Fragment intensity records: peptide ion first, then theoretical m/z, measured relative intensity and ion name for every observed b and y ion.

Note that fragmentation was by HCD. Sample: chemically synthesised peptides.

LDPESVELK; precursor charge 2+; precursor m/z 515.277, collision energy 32
-----
- 401.221 ... 999 [y7^2]
- 801.435 ... 445 [y7]
- 229.118 ... 218 [b2]
- 147.113 ... 218 [y1]
- 575.340 ... 209 [y5]
- 260.197 ... 182 [y2]
- 704.383 ... 179 [y6]
- 542.246 ... 99 [b5]
- 916.462 ... 62 [y8]
- 458.735 ... 28 [y8^2]
-----

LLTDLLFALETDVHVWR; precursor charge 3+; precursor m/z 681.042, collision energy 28
-----
- 907.975 ... 999 [y15^2]
- 227.175 ... 697 [b2]
- 686.854 ... 678 [y11^2]
- 743.396 ... 508 [y12^2]
- 1041.511 ... 490 [y8]
- 443.250 ... 376 [b4]
- 597.326 ... 352 [y4]
- 1154.595 ... 344 [y9]
- 912.469 ... 333 [y7]
- 613.320 ... 322 [y10^2]
- 328.223 ... 321 [b3]
- 799.938 ... 258 [y13^2]
- 361.198 ... 242 [y2]
- 1225.632 ... 241 [y10]
- 811.421 ... 214 [y6]
- 556.334 ... 205 [b5]
- 577.801 ... 203 [y9^2]
- 857.452 ... 200 [y14^2]
- 175.119 ... 189 [y1]
- 1372.701 ... 169 [y11]
- 460.267 ... 106 [y3]
- 521.259 ... 102 [y8^2]
- 696.394 ... 86 [y5]
- 456.738 ... 55 [y7^2]
-----

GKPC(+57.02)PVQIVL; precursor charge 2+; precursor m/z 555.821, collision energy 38
-----
- 767.387 ... 999 [b7]
- 880.471 ... 563 [b8]
- 639.328 ... 514 [b6]
- 186.124 ... 411 [b2]
- 231.170 ... 389 [y2]
- 132.102 ... 333 [y1]
- 443.207 ... 227 [b4]
- 320.168 ... 160 [b6^2]
- 384.197 ... 136 [b7^2]
- 540.260 ... 71 [b5]
- 270.634 ... 51 [b5^2]
- 979.539 ... 38 [b9]
- 283.176 ... 26 [b3]
-----

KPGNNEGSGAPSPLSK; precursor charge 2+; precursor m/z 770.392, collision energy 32
-----
- 444.282 ... 999 [y4]
- 912.417 ... 789 [b10]
- 234.145 ... 788 [y2]
- 706.344 ... 735 [y15^2]
- 1096.502 ... 694 [b12]
- 628.366 ... 553 [y6]
- 1306.639 ... 328 [b14]
- 900.479 ... 252 [y10]
- 147.113 ... 224 [y1]
- 1314.628 ... 219 [y14]
- 226.155 ... 204 [b2]
- 1411.681 ... 190 [y15]
- 1393.671 ... 142 [b15]
- 531.314 ... 131 [y5]
- 697.326 ... 122 [b7]
- 697.339 ... 122 [b15^2]
- 640.305 ... 115 [b6]
- 841.380 ... 109 [b9]
- 548.755 ... 76 [b12^2]
- 843.457 ... 70 [y9]
- 1143.564 ... 68 [y12]
- 1029.521 ... 65 [y11]
- 1257.607 ... 57 [y13]
- 347.229 ... 55 [y3]
- 597.281 ... 52 [b13^2]
- 756.425 ... 52 [y8]
- 1009.470 ... 48 [b11]
- 505.239 ... 46 [b11^2]
- 699.404 ... 41 [y7]
-----

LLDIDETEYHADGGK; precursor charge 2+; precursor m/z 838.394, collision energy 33
-----
- 342.202 ... 999 [b3]
- 1221.502 ... 667 [y11]
- 584.279 ... 448 [y6]
- 1449.613 ... 434 [y13]
- 227.175 ... 415 [b2]
- 977.432 ... 349 [y9]
- 747.342 ... 308 [y7]
- 261.156 ... 276 [y3]
- 447.220 ... 267 [y5]
- 1106.475 ... 262 [y10]
- 725.310 ... 209 [y13^2]
- 876.385 ... 204 [y8]
- 1334.586 ... 179 [y12]
- 376.183 ... 172 [y4]
- 667.797 ... 118 [y12^2]
- 611.255 ... 108 [y11^2]
- 781.852 ... 105 [y14^2]
- 147.113 ... 100 [y1]
- 553.741 ... 47 [y10^2]
- 204.134 ... 47 [y2]
- 570.313 ... 47 [b5]
- 1229.568 ... 43 [b10]
- 1415.633 ... 43 [b12]
- 1562.697 ... 37 [y14]
- 455.286 ... 36 [b4]
-----

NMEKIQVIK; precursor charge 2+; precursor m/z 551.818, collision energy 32
-----
- 857.545 ... 999 [y7]
- 147.113 ... 832 [y1]
- 728.503 ... 598 [y6]
- 600.408 ... 562 [y5]
- 246.091 ... 536 [b2]
- 494.797 ... 529 [y8^2]
- 260.197 ... 451 [y2]
- 843.439 ... 450 [b7]
- 375.133 ... 307 [b3]
- 744.371 ... 300 [b6]
- 487.324 ... 279 [y4]
- 359.265 ... 193 [y3]
- 616.312 ... 186 [b5]
- 956.523 ... 109 [b8]
- 429.276 ... 95 [y7^2]
- 372.689 ... 88 [b6^2]
- 988.586 ... 87 [y8]
- 364.755 ... 62 [y6^2]
- 422.223 ... 58 [b7^2]
- 503.228 ... 44 [b4]
-----

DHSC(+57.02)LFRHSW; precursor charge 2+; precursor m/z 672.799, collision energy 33
-----
- 253.093 ... 999 [b2]
- 1092.504 ... 492 [y8]
- 615.285 ... 311 [y9^2]
- 1005.472 ... 208 [y7]
- 570.754 ... 185 [b9^2]
- 732.358 ... 163 [y5]
- 340.125 ... 155 [b3]
- 527.238 ... 113 [b8^2]
- 585.289 ... 102 [y4]
- 845.442 ... 101 [y6]
- 429.188 ... 98 [y3]
- 292.129 ... 87 [y2]
- 916.409 ... 80 [b7]
- 205.097 ... 65 [y1]
- 546.756 ... 61 [y8^2]
- 500.156 ... 56 [b4]
- 613.240 ... 45 [b5]
- 458.708 ... 33 [b7^2]
- 1053.468 ... 30 [b8]
- 760.308 ... 26 [b6]
-----

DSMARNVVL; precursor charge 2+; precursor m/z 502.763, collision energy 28
-----
- 774.356 ... 999 [b7]
- 132.102 ... 706 [y1]
- 873.425 ... 430 [b8]
- 387.682 ... 300 [b7^2]
- 675.288 ... 248 [b6]
- 231.170 ... 212 [y2]
- 203.066 ... 104 [b2]
- 802.460 ... 81 [y7]
- 671.420 ... 78 [y6]
- 338.148 ... 66 [b6^2]
- 437.216 ... 52 [b8^2]
- 600.383 ... 44 [y5]
- 561.245 ... 41 [b5]
-----

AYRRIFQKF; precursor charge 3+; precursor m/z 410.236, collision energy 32
-----
- 532.312 ... 999 [b8^2]
- 468.264 ... 672 [b7^2]
- 166.086 ... 597 [y1]
- 404.235 ... 429 [b6^2]
- 274.159 ... 191 [b4^2]
- 330.701 ... 76 [b5^2]
- 294.181 ... 69 [y2]
- 807.462 ... 44 [b6]
- 547.310 ... 24 [b4]
- 935.521 ... 23 [b7]
- 235.108 ... 20 [b2]
- 422.240 ... 15 [y3]
-----

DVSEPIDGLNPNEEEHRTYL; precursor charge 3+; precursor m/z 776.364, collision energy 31
-----
- 948.958 ... 999 [y16^2]
- 215.103 ... 529 [b2]
- 843.890 ... 389 [y14^2]
- 786.376 ... 247 [y13^2]
- 1287.596 ... 245 [y10]
- 644.302 ... 240 [y10^2]
- 302.135 ... 174 [b3]
- 689.373 ... 144 [y5]
- 900.432 ... 136 [y15^2]
- 701.323 ... 130 [y11^2]
- 1056.995 ... 119 [y18^2]
- 1401.639 ... 85 [y11]
- 947.458 ... 83 [y7]
- 552.314 ... 82 [y4]
- 818.416 ... 80 [y6]
- 757.865 ... 47 [y12^2]
- 1076.501 ... 43 [y8]
- 132.102 ... 42 [y1]
- 431.177 ... 32 [b4]
-----

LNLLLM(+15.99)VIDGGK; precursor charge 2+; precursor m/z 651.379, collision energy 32
-----
- 228.134 ... 999 [b2]
- 848.455 ... 656 [y8]
- 341.218 ... 585 [b3]
- 961.539 ... 408 [y9]
- 735.371 ... 333 [y7]
- 1074.623 ... 221 [y10]
- 376.183 ... 200 [y4]
- 588.335 ... 198 [y6]
- 489.267 ... 182 [y5]
- 261.156 ... 178 [y3]
- 454.302 ... 80 [b4]
- 424.731 ... 62 [y8^2]
- 1188.666 ... 48 [y11]
- 537.815 ... 28 [y10^2]
- 481.273 ... 26 [y9^2]
- 147.113 ... 21 [y1]
- 204.134 ... 17 [y2]
- 567.386 ... 14 [b5]
- 813.490 ... 6 [b7]
- 594.836 ... 6 [y11^2]
- 714.422 ... 5 [b6]
-----

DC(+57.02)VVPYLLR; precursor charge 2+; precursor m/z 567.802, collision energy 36
-----
- 661.403 ... 999 [y5]
- 276.065 ... 539 [b2]
- 760.472 ... 390 [y6]
- 859.540 ... 299 [y7]
- 375.133 ... 175 [b3]
- 175.119 ... 117 [y1]
- 564.350 ... 38 [y4]
- 331.205 ... 33 [y5^2]
- 401.287 ... 28 [y3]
- 288.203 ... 20 [y2]
- 474.202 ... 6 [b4]
-----